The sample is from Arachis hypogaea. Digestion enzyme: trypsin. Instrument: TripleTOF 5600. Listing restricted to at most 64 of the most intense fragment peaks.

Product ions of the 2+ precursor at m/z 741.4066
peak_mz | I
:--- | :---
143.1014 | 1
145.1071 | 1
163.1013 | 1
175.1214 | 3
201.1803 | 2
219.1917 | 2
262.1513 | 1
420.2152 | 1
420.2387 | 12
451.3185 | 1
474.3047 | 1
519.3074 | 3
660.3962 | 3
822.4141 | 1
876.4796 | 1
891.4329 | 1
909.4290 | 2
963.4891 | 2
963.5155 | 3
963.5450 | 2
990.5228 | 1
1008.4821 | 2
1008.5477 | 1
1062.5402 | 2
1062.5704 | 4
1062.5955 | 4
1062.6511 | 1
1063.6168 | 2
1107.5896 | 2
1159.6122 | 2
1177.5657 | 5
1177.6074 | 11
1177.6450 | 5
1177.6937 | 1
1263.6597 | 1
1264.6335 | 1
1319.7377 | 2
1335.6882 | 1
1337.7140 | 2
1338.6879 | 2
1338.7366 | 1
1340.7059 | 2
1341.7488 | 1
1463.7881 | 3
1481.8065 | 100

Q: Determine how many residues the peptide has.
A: Peptide length = 11 residues.

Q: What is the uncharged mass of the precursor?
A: The m/z less the proton mass (1.00728), all multiplied by 2, is 1480.799 Da.

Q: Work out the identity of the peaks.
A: y1 +R (175.1214), y2 +S (262.1513), y4 +VI (474.3047), y6 +SV (660.3962), y8 +SE (876.4796), y9 +S (963.5155), y10 +V (1062.5704), b1 +(itraq8)-D (420.2387), b2 +V (519.3074), b5 +SSE (822.4141), b6 +S (909.4290), b8 +VV (1107.5896), b6-H2O (891.4329), b7-H2O (990.5228), precursor (1481.8065)

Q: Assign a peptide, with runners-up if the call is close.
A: (itraq8)-DVSSESVVISR
Estimated confidence: secure, 99%
Other contenders: n/a

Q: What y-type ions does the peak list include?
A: y1, y2, y4, y6, y8, y9 and y10.